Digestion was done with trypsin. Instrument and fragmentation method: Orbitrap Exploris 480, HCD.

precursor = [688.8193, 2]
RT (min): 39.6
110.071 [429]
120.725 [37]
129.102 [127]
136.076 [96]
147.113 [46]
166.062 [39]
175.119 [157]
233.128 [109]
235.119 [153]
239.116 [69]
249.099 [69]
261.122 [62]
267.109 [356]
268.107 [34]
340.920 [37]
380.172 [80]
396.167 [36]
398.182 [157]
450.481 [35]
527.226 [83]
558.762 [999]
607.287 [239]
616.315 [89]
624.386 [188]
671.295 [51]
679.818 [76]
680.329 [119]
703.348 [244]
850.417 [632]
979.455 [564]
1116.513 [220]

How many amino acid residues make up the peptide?
A total of 12 residues.

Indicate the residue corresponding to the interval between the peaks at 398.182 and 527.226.
That is a gap of 129.044, so it matches glutamate (E) (residue mass 129.043).

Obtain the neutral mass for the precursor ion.
Evaluating 2 × (m/z − 1.00728) gives 1375.624 Da.

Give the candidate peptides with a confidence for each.
YPHEFSGGQAQR
Confidence: 0.99

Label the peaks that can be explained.
m/z 110.071: immonium H
m/z 136.076: immonium Y
m/z 175.119: y1
m/z 233.128: a2
m/z 235.119: PH internal
m/z 239.116: HE-CO internal
m/z 249.099: HE-H2O internal
m/z 261.122: b2
m/z 267.109: HE internal
m/z 380.172: b3-H2O
m/z 398.182: b3
m/z 527.226: b4
m/z 558.762: y10++
m/z 607.287: y11++
m/z 616.315: y6
m/z 679.818: p-H2O++
m/z 703.348: y7
m/z 850.417: y8
m/z 979.455: y9
m/z 1116.513: y10

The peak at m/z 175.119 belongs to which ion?
It is y1 at m/z 175.119: the last residue (R), charge 1+.